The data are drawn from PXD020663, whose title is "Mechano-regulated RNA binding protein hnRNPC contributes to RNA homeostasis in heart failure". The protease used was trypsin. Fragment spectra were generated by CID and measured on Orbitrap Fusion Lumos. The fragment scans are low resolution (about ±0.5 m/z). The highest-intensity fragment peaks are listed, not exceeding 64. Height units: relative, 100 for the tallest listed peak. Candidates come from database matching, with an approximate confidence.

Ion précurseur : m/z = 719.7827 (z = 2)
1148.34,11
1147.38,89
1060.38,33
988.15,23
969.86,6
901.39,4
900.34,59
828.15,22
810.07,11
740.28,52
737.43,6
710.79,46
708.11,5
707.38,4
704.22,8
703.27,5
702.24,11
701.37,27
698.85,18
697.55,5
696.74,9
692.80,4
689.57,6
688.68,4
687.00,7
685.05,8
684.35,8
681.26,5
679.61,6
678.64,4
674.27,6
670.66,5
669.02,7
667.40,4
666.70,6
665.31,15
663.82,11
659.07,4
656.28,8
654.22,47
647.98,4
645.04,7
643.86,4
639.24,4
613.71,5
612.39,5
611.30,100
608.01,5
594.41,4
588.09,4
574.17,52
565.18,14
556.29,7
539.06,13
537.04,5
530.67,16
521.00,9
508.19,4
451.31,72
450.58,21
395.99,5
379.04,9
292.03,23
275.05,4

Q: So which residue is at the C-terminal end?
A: Lysine, i.e. K.

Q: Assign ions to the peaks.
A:
y1+ +K(+304.21)	451.31
y2+ +C(+57.02)	611.30
y3+ +E	740.28
y4+ +C(+57.02)	900.34
y4++	450.58
y5+ +C(+57.02)	1060.38
y5++	530.67
y6+ +S	1147.38
y6++	574.17
y7++ +C(+57.02)	654.22
b2+ +MC(+57.02)	292.03
b3+ +S	379.04
b4+ +C(+57.02)	539.06
b6+ +C(+57.02)E	828.15
b7+ +C(+57.02)	988.15
y6-H2O++	565.18
b4-H2O+	521.00
b6-H2O+	810.07
parent-H2O++	710.79
y2+ iso1	612.39
y4+ iso1	901.39
y6+ iso1	1148.34

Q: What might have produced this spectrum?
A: MC(+57.02)SC(+57.02)C(+57.02)EC(+57.02)K(+304.21)
Assignment confidence: 0.99

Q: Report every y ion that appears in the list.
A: y1, y2, y3, y4, y5, y6 and y7.

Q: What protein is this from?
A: Collagen alpha-1(VI) chain (COL6A1, P12109), residues 603 to 610.

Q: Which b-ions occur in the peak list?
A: b2, b3, b4, b6 and b7.

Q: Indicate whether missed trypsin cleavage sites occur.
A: No missed sites.